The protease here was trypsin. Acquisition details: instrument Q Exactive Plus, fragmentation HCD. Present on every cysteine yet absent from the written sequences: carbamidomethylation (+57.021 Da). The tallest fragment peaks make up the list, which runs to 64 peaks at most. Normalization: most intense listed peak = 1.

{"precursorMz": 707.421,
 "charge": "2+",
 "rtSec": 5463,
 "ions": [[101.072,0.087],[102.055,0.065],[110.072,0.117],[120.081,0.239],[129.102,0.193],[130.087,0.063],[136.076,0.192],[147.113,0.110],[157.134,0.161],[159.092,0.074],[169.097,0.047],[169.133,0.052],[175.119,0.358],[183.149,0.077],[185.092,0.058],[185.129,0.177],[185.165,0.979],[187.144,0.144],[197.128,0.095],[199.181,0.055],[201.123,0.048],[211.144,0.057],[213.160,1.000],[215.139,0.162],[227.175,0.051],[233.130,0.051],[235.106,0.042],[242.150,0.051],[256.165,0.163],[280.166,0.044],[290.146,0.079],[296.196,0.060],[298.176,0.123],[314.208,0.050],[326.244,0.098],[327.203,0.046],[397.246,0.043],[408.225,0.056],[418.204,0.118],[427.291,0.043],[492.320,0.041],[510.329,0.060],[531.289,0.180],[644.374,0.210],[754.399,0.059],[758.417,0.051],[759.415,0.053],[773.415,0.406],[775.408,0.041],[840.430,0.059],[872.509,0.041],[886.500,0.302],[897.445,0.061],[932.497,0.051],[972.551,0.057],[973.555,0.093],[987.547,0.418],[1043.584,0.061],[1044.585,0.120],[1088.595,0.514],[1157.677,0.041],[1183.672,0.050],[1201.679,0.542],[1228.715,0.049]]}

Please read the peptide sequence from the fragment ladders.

The precursor at m/z 707.421 with charge 2+ has a neutral mass of 1412.827 Da.

From the C-terminus, the y series, with water plus one proton (19.018) as its origin:
y1 175.119: +156.101 = R
y2 290.146: +115.027 = D
y3 418.204: +128.058 = Q
y4 531.289: +113.085 = L/I
y5 644.374: +113.085 = L/I
y6 773.415: +129.041 = E
y7 886.500: +113.085 = L/I
y8 987.547: +101.047 = T
y9 1088.595: +101.048 = T
y10 1201.679: +113.084 = L/I
Last y -> MH+ (whole peptide): 212.16 = a gap consistent with L/I + V

b series from the N-terminal end, starting value H+ (1.007):
b2 213.160: +212.153 = a gap consistent with L/I + V
b3 326.244: +113.084 = L/I
b4 427.291: +101.047 = T

Sequence with mass gaps: <212.153>LTTLELLQDR. Any L could be I.

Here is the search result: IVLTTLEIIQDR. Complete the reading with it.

IV accounts for the 212.153 gap (calc. 212.152).
Calculated mass 1412.824 Da; observed 1412.827 Da.

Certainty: 0.99
What each peak is: {"imm. Q": 101.072, "imm. E": 102.055, "y1": 175.119, "a2": 185.165, "int LT-28": 187.144, "int LT-18": 197.128, "int II-28": 199.181, "b2": 213.160, "int LT": 215.139, "int II": 227.175, "int IQ": 242.150, "y2": 290.146, "int VLT-18": 296.196, "int VLT": 314.208, "b3": 326.244, "y3": 418.204, "b4": 427.291, "b5-18": 510.329, "y4": 531.289, "y5": 644.374, "y6": 773.415, "y7": 886.500, "y8": 987.547, "y9": 1088.595, "y10-18": 1183.672, "y10": 1201.679}